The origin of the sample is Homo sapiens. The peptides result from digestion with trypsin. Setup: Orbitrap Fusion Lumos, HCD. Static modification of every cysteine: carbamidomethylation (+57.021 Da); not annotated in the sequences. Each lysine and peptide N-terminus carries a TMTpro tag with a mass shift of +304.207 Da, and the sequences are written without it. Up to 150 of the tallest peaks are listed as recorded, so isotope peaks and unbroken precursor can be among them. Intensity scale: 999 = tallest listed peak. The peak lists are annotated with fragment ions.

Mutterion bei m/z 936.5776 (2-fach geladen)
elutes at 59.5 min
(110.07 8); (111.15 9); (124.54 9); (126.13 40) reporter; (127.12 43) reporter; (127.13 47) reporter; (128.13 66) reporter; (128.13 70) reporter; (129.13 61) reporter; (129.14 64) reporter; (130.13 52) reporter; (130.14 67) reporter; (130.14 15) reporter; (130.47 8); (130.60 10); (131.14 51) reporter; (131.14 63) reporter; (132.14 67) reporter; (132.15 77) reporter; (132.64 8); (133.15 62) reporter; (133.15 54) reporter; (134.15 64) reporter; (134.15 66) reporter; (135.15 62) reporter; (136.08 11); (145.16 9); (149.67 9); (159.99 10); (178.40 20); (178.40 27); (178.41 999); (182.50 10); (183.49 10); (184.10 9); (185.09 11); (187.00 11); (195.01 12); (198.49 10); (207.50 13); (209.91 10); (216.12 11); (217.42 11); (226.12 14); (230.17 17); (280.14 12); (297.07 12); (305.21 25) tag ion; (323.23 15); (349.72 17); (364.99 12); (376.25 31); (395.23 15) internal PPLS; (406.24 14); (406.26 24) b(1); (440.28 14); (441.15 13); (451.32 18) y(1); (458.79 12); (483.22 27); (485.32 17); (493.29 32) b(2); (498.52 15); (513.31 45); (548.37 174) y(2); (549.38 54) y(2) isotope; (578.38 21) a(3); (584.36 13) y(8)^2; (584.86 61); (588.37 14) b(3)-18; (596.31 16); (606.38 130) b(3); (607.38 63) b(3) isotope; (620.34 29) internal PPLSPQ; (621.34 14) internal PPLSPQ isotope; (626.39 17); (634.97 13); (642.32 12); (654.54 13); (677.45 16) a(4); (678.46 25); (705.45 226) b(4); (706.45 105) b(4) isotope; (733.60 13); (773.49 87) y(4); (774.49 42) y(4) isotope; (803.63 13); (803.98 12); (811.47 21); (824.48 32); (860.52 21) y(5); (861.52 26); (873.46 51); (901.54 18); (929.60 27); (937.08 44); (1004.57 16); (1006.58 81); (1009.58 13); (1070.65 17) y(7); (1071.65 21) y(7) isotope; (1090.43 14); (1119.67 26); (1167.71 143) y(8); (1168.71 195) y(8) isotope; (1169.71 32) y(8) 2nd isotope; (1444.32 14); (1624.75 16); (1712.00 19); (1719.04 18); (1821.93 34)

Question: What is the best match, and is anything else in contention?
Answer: TSLVPPLSPQPK (0.99)

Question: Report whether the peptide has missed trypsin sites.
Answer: Zero.

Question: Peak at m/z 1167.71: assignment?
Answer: The peak at m/z 1167.71 belongs to y(8), i.e. the last 8 residues (PPLSPQPK), charge 1+.

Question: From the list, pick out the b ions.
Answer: b1, b2, b3 and b4.